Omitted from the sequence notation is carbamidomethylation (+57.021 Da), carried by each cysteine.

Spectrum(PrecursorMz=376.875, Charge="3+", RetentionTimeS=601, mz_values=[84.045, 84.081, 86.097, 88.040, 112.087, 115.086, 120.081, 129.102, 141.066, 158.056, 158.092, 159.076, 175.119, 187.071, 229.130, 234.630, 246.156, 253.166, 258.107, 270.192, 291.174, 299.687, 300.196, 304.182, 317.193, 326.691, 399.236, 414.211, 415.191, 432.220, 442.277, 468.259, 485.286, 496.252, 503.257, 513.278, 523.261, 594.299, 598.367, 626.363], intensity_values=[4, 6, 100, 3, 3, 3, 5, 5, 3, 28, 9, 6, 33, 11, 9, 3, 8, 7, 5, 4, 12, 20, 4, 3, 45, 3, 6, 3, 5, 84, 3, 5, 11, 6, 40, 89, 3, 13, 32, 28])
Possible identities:
#1 IRENIADAAR (prob. 0.99)
Modified residues: none; Molecular formula: C46H81N17O16; Intensity explained: 82%; Backbone bonds with an ion: 8 of 9; Observed mass: 1127.603 Da; Residues the ladder does not order: I1-R2
Marked peaks: 84.045 is imm E-18; 86.097 is imm L/I; 88.040 is imm D; 112.087 is imm R-17; 158.092 is y1-17; 159.076 is internal-AD-28; 175.119 is y1; 187.071 is internal-AD; 229.130 is y2-17; 246.156 is y2; 253.166 is b2-17; 258.107 is internal-ADA; 270.192 is b2; 317.193 is y3; 399.236 is b3; 414.211 is y4-18; 415.191 is y4-17; 432.220 is y4; 485.286 is a4; 496.252 is b4-17; 503.257 is y5; 513.278 is b4; 598.367 is a5; 626.363 is b5

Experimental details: The proteins were cleaved with trypsin. Instrument used: Q Exactive HF. Fragmentation used: HCD.